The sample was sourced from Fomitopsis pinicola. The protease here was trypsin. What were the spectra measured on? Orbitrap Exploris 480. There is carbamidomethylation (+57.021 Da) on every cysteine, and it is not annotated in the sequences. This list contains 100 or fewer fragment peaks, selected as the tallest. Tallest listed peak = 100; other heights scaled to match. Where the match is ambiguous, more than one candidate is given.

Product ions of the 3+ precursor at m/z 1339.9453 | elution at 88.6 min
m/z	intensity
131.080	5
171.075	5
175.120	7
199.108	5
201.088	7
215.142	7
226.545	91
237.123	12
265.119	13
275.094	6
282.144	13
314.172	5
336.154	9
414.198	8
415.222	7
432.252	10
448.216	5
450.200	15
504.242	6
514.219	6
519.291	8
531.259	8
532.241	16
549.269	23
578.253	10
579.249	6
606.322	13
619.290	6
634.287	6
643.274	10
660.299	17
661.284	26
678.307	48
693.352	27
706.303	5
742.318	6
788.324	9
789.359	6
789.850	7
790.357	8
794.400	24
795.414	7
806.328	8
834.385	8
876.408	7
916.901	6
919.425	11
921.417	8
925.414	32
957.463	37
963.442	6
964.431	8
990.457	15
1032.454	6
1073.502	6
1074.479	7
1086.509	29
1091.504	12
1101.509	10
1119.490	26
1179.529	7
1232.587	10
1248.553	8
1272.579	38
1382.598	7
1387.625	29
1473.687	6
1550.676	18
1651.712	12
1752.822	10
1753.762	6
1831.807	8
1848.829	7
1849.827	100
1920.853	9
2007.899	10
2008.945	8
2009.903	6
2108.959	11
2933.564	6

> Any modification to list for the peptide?
Yes, list oxidation on M14 and deamidation on N27.

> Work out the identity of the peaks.
* 175.12 = y1
* 199.11 = int. PT
* 201.09 = int. AE
* 237.12 = a2
* 265.12 = b2
* 314.17 = int. LAE
* 336.15 = b3
* 414.20 = int. ANVE
* 415.22 = y4-NH3
* 432.25 = y4
* 450.20 = b4
* 519.29 = y5
* 531.26 = b5-H2O
* 532.24 = b5-NH3
* 549.27 = b5
* 606.32 = y6
* 660.30 = b6-H2O
* 661.28 = b6-NH3
* 678.31 = b6
* 693.35 = y7
* 794.40 = y8
* 876.41 = b8
* 916.90 = y16-NH3²⁺
* 925.41 = y16²⁺
* 957.46 = y9
* 963.44 = b9
* 1073.50 = b11-H2O
* 1074.48 = b11-NH3
* 1086.51 = y10
* 1091.50 = b11
* 1272.58 = y11
* 1382.60 = b14
* 1387.63 = y12
* 1550.68 = y13
* 1651.71 = y14
* 1831.81 = y16-H2O
* 1849.83 = y16
* 1920.85 = y17
* 2007.90 = y18
* 2108.96 = y19

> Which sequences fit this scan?
TYANVEPTSGASGM[Oxidation]TLAEITSAPTTYN[Deamidated]WEYTSSSSGLR
How sure: confident
Close rivals: none

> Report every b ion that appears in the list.
b2, b3, b4, b5, b6, b8, b9, b11 and b14.

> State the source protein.
Glycoside hydrolase family 12 protein (FOMPIDRAFT_117399, S8DMD1, Fomitopsis schrenkii), residues 79 to 116.